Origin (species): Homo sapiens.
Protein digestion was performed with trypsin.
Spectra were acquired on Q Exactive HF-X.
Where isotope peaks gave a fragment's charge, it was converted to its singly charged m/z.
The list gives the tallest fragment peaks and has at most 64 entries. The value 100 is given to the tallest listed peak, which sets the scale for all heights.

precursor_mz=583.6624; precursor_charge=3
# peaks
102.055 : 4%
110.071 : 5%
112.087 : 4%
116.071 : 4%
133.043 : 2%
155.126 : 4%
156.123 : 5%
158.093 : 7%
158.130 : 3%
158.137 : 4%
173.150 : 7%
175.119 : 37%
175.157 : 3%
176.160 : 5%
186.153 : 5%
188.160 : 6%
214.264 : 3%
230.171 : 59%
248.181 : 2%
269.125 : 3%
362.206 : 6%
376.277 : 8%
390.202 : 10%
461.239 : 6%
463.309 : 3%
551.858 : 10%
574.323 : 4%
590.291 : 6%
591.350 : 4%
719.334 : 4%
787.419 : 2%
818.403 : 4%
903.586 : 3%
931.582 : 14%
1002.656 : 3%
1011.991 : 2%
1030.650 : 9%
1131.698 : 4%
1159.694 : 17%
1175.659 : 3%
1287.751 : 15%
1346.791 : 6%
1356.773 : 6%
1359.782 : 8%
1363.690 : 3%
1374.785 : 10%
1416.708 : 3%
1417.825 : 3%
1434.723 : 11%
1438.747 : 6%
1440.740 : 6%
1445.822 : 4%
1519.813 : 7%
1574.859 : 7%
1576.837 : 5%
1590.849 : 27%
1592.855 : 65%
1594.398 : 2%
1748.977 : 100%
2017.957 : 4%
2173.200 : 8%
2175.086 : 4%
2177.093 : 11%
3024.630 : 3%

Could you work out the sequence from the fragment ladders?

The 3+ precursor ion, m/z 583.6624, has neutral mass 1747.965 Da.

The y-ion series, read from the C-terminus, with a start of 19.018 (water plus a proton):
y1 175.119: +156.101 = R
y? 590.291: +415.172 = a gap (residues unknown)
y? 719.334: +129.043 = E
y? 818.403: +99.069 = V
y? 1175.659: +357.256 = K(+229.16)
y? 1359.782: +184.123 = possibly A + L/I
The whole peptide (MH+) lies 389.19 above the last y ion, matching C(+57.02) with the terminal +229.16

Series: b; read from: N-terminus; start: a proton (1.007):
b1 390.202: +389.195 = C(+57.02) with the terminal +229.16
b2 461.239: +71.037 = A
b3 574.323: +113.084 = L/I
b4 931.582: +357.259 = K(+229.16)
b5 1030.650: +99.068 = V
b6 1159.694: +129.044 = E
b7 1287.751: +128.057 = Q
b8 1374.785: +87.034 = S
b9 1445.822: +71.037 = A
b10 1574.859: +129.037 = E
The last b ion falls 156.10 short of MH+ minus water, which corresponds to R

The match is [TMT6plex]-C[Carbamidomethyl]AIK[TMT6plex]VEQSAER (calculated mass 1747.966 Da). The steps do not tell L from I, so the letters chosen there are not shown by the ladders.

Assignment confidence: 0.99
Fragment matches: imm. E = 102.055, imm. R-NH3 = 112.087, imm. C(cam) = 133.043, y1-NH3 = 158.093, y1 = 175.119, intact tag = 230.171, a1 = 362.206, b1 = 390.202, b2 = 461.239, b3 = 574.323, y5 = 590.291, y6 = 719.334, y7 = 818.403, a4 = 903.586, b4 = 931.582, a5 = 1002.656, b5 = 1030.650, a6 = 1131.698, b6 = 1159.694, y8 = 1175.659, b7 = 1287.751, a8 = 1346.791, b8-H2O = 1356.773, y10 = 1359.782, b8 = 1374.785, a9 = 1417.825, b9 = 1445.822, b10 = 1574.859, precursor = 1748.977